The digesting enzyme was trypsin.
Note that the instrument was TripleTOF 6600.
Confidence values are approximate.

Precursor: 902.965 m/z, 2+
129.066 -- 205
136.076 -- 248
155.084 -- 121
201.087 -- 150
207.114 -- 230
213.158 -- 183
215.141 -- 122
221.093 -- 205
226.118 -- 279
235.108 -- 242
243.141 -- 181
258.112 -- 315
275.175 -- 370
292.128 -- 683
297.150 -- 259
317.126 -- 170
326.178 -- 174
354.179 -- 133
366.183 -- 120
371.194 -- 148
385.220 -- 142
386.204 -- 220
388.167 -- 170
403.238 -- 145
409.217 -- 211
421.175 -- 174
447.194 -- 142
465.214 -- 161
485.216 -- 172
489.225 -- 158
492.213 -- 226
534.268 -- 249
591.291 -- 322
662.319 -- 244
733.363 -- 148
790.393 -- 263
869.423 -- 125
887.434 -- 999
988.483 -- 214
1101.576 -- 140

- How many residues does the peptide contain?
  19 residues in total.

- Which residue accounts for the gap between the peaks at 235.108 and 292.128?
  Measured gap 57.020 versus residue mass 57.021: a match to glycine (G).

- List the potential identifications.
  AYGAEIVLTPGAAGMQGAK (confidence 99%)

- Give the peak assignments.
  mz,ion
129.066,int(GA)
136.076,imm(Y)
201.087,int(AE)
207.114,a2
213.158,int(IV)
221.093,int(YG)
226.118,int(PGA)
235.108,b2
275.175,y3
292.128,b3
317.126,int(GMQ)
354.179,int(PGAAG)
371.194,int(GAEI)
385.220,y4-18
386.204,y4-17
388.167,int(AGMQ)
403.238,y4
485.216,int(PGAAGM)
492.213,b5
534.268,y5
591.291,y6
662.319,y7
733.363,y8
790.393,y9
887.434,y10
988.483,y11
1101.576,y12

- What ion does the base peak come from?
  The ion observed at m/z 887.434 is y10. It represents the last 10 residues (PGAAGMQGAK), charge 1+.

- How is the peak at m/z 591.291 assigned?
  m/z 591.291 is labelled y6, which refers to the last 6 residues (GMQGAK), charge 1+.

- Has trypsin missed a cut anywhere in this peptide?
  Zero.